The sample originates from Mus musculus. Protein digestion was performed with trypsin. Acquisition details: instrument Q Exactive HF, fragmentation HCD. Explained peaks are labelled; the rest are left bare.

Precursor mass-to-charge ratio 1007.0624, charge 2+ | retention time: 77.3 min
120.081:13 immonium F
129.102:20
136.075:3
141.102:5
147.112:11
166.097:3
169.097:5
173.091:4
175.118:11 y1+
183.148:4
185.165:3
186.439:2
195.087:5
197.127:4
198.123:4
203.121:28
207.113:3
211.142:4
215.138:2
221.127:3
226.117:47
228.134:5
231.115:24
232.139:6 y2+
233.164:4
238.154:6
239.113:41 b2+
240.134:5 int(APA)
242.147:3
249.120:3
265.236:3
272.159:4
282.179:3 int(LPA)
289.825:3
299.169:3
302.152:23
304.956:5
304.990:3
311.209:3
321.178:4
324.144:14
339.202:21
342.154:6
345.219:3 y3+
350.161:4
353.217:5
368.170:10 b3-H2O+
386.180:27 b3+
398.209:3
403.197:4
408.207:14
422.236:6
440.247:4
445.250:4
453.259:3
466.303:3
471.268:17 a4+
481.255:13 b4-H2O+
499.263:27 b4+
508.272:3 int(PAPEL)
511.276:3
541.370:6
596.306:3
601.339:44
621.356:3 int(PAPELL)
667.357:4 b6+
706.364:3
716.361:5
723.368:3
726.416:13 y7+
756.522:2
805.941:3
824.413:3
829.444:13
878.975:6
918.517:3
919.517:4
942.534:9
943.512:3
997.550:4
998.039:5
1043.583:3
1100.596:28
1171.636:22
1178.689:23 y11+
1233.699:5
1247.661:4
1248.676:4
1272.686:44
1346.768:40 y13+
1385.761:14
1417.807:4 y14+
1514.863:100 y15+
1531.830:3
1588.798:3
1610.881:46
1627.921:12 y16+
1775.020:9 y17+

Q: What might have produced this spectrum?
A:
- HTFLPAPAPELLPANVIGR (0.99)

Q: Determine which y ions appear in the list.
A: y1, y2, y3, y7, y11, y13, y14, y15, y16 and y17.

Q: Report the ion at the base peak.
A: m/z 1514.863 is due to y15+, that is, the last 15 residues (PAPAPELLPANVIGR), charge 1+.

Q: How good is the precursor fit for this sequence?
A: A theoretical m/z of 1007.0676 puts the error at -5.2 ppm.